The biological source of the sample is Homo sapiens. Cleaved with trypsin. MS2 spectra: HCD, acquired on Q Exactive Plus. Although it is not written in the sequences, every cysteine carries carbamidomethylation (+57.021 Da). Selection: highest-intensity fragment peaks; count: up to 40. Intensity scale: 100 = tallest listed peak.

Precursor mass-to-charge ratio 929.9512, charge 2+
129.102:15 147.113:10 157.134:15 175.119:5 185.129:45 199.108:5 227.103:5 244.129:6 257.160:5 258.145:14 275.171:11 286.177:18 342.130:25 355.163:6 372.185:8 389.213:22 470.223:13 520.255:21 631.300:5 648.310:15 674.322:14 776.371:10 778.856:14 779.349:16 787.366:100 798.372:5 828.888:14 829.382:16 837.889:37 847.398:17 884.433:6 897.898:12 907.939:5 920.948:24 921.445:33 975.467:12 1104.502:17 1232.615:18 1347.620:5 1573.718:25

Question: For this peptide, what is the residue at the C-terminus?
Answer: K (lysine).

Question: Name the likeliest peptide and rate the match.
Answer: LATPEDKEQAQQMNQK
Estimated confidence: 99%

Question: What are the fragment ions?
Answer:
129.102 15 y1-H2O
147.113 10 y1
157.134 15 a2
175.119 5 none
185.129 45 b2
199.108 5 internal-TP
227.103 5 internal-PE
244.129 6 internal-DK
257.160 5 y2-H2O
258.145 14 y2-NH3
275.171 11 y2
286.177 18 b3
342.130 25 internal-PED
355.163 6 none
372.185 8 y3-NH3
389.213 22 y3
470.223 13 internal-PEDK
520.255 21 y4
631.300 5 none
648.310 15 y5
674.322 14 y11^2
776.371 10 y6
778.856 14 y13-NH3^2
779.349 16 none
787.366 100 y13^2
798.372 5 none
828.888 14 y14-H2O^2
829.382 16 y14-NH3^2
837.889 37 y14^2
847.398 17 y7
884.433 6 b8
897.898 12 none
907.939 5 none
920.948 24 p-H2O^2
921.445 33 p-NH3^2
975.467 12 y8
1104.502 17 y9
1232.615 18 y10
1347.620 5 y11
1573.718 25 y13

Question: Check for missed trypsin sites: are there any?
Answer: Missed cleavage count: 1; located after K7.

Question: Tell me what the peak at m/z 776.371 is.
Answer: Ion: y6. m/z: 776.371. Corresponds to the last 6 residues (QQMNQK), charge 1+.

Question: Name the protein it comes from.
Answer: Prolactin (PRL, P01236), residues 91 to 106.